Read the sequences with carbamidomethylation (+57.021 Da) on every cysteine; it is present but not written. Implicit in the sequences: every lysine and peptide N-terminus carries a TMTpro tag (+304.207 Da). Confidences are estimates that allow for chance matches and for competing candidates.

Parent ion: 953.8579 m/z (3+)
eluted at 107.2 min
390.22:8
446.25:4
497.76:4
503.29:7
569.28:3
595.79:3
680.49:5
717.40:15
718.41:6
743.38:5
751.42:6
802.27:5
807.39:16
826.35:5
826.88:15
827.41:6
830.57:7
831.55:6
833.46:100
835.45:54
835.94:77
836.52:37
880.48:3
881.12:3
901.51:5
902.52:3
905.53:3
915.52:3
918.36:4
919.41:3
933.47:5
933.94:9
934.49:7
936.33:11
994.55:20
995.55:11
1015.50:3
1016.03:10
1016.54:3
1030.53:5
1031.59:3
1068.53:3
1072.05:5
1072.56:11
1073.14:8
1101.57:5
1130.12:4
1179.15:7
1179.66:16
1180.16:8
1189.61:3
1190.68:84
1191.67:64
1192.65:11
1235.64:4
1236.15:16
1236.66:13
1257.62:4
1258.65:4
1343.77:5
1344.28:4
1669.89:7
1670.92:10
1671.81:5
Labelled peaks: y3 at 390.22, y4 at 503.29, y6 at 717.40, y8 at 901.51, y9 at 1030.53, y10 at 1101.57, y12 at 1257.62, y16 at 1669.89, y16²⁺ at 835.94, y18²⁺ at 933.94, b3 at 680.49, b4 at 751.42, b6 at 994.55, b8 at 1190.68, b15²⁺ at 915.52, b17²⁺ at 1016.03, b18²⁺ at 1072.56, b20²⁺ at 1179.15, b21²⁺ at 1236.15, y16-NH3²⁺ or y16-H2O²⁺ at 826.88, y6 13C at 718.41, y8 13C at 902.52, b6 13C at 995.55, y9 13C at 1031.59, b8 13C at 1191.67, y12 13C at 1258.65
Peptide: LYVANEPVPPAFGVAEAIDVLNTR (prob. 99%)
Mods: only the fixed ones; Chemical formula: C125[13C]7H208N30[15N]2O38; Calculated mass: 2858.5503 Da; Mass error: +0.6 ppm; Share of listed intensity explained: 51%; Organism: Streptomyces formicae

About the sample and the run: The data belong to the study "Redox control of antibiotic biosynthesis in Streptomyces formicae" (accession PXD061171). Origin (species): Streptomyces formicae. Conditions of this sample: material: whole-cell biomass; medium: SFM agar; time: 5 days growth. The protein sample was treated with trypsin for digestion. MS2 spectra: CID, acquired on Orbitrap Eclipse. Low-resolution MS/MS; allow 0.5 m/z on fragment masses.